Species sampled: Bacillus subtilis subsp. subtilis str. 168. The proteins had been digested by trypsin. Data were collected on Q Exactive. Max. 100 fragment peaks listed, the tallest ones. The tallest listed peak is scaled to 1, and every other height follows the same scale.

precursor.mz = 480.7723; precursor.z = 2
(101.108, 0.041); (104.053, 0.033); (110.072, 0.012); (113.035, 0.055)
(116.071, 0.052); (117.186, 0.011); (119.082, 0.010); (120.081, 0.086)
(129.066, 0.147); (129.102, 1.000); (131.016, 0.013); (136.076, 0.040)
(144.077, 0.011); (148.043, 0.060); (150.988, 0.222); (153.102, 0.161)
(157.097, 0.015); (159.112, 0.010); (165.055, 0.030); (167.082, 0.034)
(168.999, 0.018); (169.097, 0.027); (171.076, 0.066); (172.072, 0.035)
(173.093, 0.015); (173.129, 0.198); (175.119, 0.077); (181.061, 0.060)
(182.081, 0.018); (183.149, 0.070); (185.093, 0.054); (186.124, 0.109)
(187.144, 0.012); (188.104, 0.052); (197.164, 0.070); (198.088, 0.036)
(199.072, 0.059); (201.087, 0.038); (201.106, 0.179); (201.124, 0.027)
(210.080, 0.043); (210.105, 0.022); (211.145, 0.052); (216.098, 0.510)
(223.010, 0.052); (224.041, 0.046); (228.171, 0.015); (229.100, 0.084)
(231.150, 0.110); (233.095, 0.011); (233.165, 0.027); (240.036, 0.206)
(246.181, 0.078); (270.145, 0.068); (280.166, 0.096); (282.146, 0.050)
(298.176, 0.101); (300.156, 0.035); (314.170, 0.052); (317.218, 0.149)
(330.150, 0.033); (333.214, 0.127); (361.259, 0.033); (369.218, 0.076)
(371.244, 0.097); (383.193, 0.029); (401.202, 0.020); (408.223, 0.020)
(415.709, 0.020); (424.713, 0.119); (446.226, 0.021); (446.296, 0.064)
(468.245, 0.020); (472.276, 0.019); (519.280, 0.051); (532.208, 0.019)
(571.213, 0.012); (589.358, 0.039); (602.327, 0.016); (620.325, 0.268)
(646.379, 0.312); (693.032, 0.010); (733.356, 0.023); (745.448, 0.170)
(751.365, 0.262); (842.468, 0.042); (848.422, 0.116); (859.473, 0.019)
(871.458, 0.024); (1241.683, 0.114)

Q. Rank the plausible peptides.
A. TNVGE(+14.02)LSVK
P(correct): 90%

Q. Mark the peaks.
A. 101.108 -> imm K, 129.102 -> y1-18, 188.104 -> a2, 198.088 -> b2-18, 199.072 -> b2-17, 216.098 -> b2, 228.171 -> y2-18, 246.181 -> y2, 282.146 -> VGE(+14.02)-18 internal, 300.156 -> VGE(+14.02) internal, 314.170 -> GE(+14.02)L internal, 333.214 -> y3, 401.202 -> GE(+14.02)LS internal, 446.296 -> y4, 589.358 -> y5, 646.379 -> y6, 745.448 -> y7, 842.468 -> y8-17

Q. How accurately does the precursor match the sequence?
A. Computed m/z 480.7717, giving +1.3 ppm error.

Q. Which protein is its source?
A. Lysine--tRNA ligase (lysS, P37477), residues 127 to 135.

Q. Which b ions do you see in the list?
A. b2.